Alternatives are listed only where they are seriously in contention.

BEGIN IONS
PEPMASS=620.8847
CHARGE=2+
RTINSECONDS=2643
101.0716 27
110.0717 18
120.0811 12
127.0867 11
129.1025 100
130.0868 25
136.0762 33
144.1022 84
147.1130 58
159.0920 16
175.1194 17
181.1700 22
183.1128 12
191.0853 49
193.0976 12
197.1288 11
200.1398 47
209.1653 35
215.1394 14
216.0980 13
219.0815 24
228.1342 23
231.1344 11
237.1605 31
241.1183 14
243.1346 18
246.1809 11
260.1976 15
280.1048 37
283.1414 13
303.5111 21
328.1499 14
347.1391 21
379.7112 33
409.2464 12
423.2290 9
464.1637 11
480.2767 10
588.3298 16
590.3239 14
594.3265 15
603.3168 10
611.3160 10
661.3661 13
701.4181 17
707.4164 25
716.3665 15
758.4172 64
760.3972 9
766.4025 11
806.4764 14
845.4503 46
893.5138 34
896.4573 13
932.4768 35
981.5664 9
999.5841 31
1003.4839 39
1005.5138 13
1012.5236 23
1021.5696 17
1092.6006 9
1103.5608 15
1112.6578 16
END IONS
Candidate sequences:
1. KLNALIEAQIK	probable
Chemical formula: C56H101N15O16
Precursor error: -0.2 ppm
Explained intensity: 21%
From protein: DUF3298 and DUF4163 domain-containing protein (KB449_26520, A0ABT6TNY1)
Location: 125-135
Fragment annotation: 101.0716 = imm Q, 129.1025 = y1-H2O, 130.0868 = y1-NH3, 147.1130 = y1, 260.1976 = y2, 588.3298 = y5, 701.4181 = y6, 981.5664 = b9, 999.5841 = y9, 1112.6578 = y10

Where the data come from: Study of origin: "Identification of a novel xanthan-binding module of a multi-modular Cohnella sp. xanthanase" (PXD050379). Origin (species): Cohnella sp. Sample conditions: strain: 56 VKM B-36720; genome: JAZDQE000000000; material: culture supernatant (secretome); extract: in-gel tryptic digest. Enzyme used for proteolysis: trypsin. MS/MS on Q Exactive HF, fragmentation by HCD.